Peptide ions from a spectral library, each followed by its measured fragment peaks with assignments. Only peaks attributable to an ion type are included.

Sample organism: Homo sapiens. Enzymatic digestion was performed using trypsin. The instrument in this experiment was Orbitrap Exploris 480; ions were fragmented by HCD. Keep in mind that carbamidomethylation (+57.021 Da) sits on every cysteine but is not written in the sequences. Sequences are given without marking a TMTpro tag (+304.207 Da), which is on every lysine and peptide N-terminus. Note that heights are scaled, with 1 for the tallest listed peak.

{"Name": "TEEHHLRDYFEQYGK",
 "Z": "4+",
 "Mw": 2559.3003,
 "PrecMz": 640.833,
 "Mz": [110.071, 120.081, 136.076, 305.215, 441.565, 451.320, 508.342, 535.310, 587.957, 653.329, 661.841, 664.348, 671.405, 743.370, 743.875, 782.439, 801.407, 803.415, 816.910, 881.436, 945.461],
 "ab": [0.69, 0.38, 0.78, 0.12, 0.19, 0.37, 1.00, 0.09, 0.08, 0.08, 0.21, 0.23, 0.31, 0.15, 0.15, 0.07, 0.18, 0.10, 0.14, 0.34, 0.09],
 "assignment": ["imm. H", "imm. F", "imm. Y", "whole tag", "b8^3", "y1", "y2", "b2", "b11^3", "b8-NH3^2", "b8^2", "b3", "y3", "b9^2", "b9^2 M+1", "y4-NH3", "b4", "y10-NH3^2", "b10^2", "b11^2", "b12^2"]}
Reliability: 0.99

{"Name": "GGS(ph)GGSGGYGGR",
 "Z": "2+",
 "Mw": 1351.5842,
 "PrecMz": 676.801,
 "Mz": [112.087, 136.076, 158.092, 175.119, 232.140, 272.136, 289.162, 305.214, 362.237, 419.255, 488.279, 509.247, 549.240, 566.270, 627.810, 653.300, 667.798, 710.324, 746.377, 767.343, 803.396, 893.386, 901.373, 966.458],
 "ab": [0.02, 0.05, 0.04, 0.07, 0.02, 0.04, 0.02, 0.02, 0.03, 0.02, 0.06, 0.03, 0.02, 0.05, 1.00, 0.04, 0.02, 0.04, 0.02, 0.17, 0.07, 0.04, 0.02, 0.02],
 "assignment": ["imm. R-NH3", "imm. Y", "y1-NH3", "y1", "y2", "y3-NH3", "y3", "whole tag", "b1", "b2", "b3-H3PO4", "y5", "y6-NH3", "y6", "precursor-H3PO4^2", "y7", "precursor-H2O^2", "y8", "b7-H3PO4", "y9", "b8-H3PO4", "y11-H3PO4", "b8", "b9-H3PO4"]}
Reliability: 0.99

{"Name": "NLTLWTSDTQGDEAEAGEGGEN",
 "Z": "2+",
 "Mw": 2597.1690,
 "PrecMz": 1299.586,
 "Mz": [115.050, 187.072, 201.087, 244.093, 258.109, 262.104, 301.114, 305.215, 315.130, 319.126, 358.136, 373.136, 376.146, 402.162, 419.258, 430.157, 504.346, 505.191, 532.342, 544.200, 562.211, 605.395, 615.237, 615.380, 633.249, 633.389, 718.479, 728.463, 746.474, 904.557, 932.553, 1015.590, 1033.600, 1102.627, 1120.634, 1235.663, 1336.704, 1464.770, 1636.825, 1765.868],
 "ab": [0.09, 0.20, 0.09, 0.51, 0.07, 0.08, 0.12, 0.09, 0.05, 0.05, 0.08, 0.06, 0.15, 0.09, 0.33, 0.11, 0.10, 0.05, 0.33, 0.09, 0.19, 0.06, 0.08, 0.12, 0.16, 0.78, 0.13, 0.21, 1.00, 0.24, 0.51, 0.08, 0.32, 0.06, 0.06, 0.25, 0.10, 0.08, 0.05, 0.05],
 "assignment": ["y1-H2O", "int. GE", "int. EA", "y2-H2O", "int. EAG", "y2", "y3-H2O", "whole tag", "int. AGEG", "y3", "y4-H2O", "int. GDEA", "y4", "int. DTQG", "b1", "int. QGDE", "a2", "y5", "b2", "y6-H2O", "y6", "a3", "y7-H2O", "b3-H2O", "y7", "b3", "a4", "b4-H2O", "b4", "a5", "b5", "b6-H2O", "b6", "b7-H2O", "b7", "b8", "b9", "b10", "b12", "b13"]}
Reliability: 0.99

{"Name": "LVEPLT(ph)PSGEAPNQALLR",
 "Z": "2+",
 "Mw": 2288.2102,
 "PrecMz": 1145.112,
 "Mz": [175.119, 305.214, 340.163, 390.304, 411.199, 418.298, 472.324, 489.371, 517.367, 600.381, 618.414, 646.409, 668.352, 743.463, 773.421, 794.455, 811.478, 828.550, 856.545, 882.515, 939.583, 1011.560, 1068.579, 1096.124, 1155.610, 1234.654, 1252.664, 1309.735, 1335.700, 1380.768, 1448.795, 1545.838, 1643.815, 1674.880, 1773.950],
 "ab": [0.10, 0.17, 0.03, 0.19, 0.03, 0.56, 0.03, 0.06, 0.44, 0.03, 0.12, 0.80, 0.04, 0.07, 0.05, 0.03, 0.18, 0.04, 0.09, 0.25, 0.31, 0.03, 0.11, 0.44, 0.05, 0.07, 1.00, 0.03, 0.17, 0.03, 0.04, 0.47, 0.03, 0.13, 0.09],
 "assignment": ["y1", "whole tag", "int. PNQ", "a1", "int. APNQ", "b1", "y4", "a2", "b2", "y5", "a3", "b3", "y13-H3PO4^2", "b4", "y15-H3PO4^2", "y7-NH3", "y7", "a5", "b5", "y8", "b6-H3PO4", "y9", "y10", "precursor-H3PO4^2", "y11", "y12-H2O", "y12", "b10-H3PO4", "y13-H3PO4", "b11-H3PO4", "y14-H3PO4", "y15-H3PO4", "y15", "y16-H3PO4", "y17-H3PO4"]}
Reliability: 0.99